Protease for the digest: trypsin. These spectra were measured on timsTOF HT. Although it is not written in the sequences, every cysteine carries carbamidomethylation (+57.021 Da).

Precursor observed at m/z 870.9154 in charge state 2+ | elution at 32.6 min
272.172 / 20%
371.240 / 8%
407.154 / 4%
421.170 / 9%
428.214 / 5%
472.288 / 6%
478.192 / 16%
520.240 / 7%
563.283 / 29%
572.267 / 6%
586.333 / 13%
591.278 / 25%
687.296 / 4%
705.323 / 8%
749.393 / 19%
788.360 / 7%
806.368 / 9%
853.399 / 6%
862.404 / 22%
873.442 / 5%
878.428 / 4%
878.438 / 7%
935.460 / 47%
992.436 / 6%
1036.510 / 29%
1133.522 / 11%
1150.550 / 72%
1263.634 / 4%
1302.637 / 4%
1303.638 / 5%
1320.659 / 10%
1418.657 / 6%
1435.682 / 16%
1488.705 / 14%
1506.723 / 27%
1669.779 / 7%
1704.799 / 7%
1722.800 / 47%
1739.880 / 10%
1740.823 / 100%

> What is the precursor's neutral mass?
Using (m/z − 1.00728) × 2, the mass is 1739.816 Da.

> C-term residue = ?
R = arginine.

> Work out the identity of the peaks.
y2 (272.172), y3 (371.240), internal-EYN (407.154), b4 (421.170), y4 (472.288), b5 (478.192), a6 (563.283), y5 (586.333), b6 (591.278), b7 (705.323), y6 (749.393), b8-H2O (788.360), b8 (806.368), parent-NH3^2 (862.404), y7 (878.438), y8 (935.460), b10 (992.436), y9 (1036.510), y10-NH3 (1133.522), y10 (1150.550), y11 (1263.634), y12-H2O (1302.637), y12-NH3 (1303.638), y12 (1320.659), y13-NH3 (1418.657), y13 (1435.682), y14-H2O (1488.705), y14 (1506.723), y15 (1669.779), parent (1740.823)

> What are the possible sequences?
{"AYADGINTGEYNTVPR": "99%"}

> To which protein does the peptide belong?
GEVED domain-containing protein (D1632_14025, A0A3M7L9K3), residues 1396 to 1411 (not unique: other genes encoding it, 3).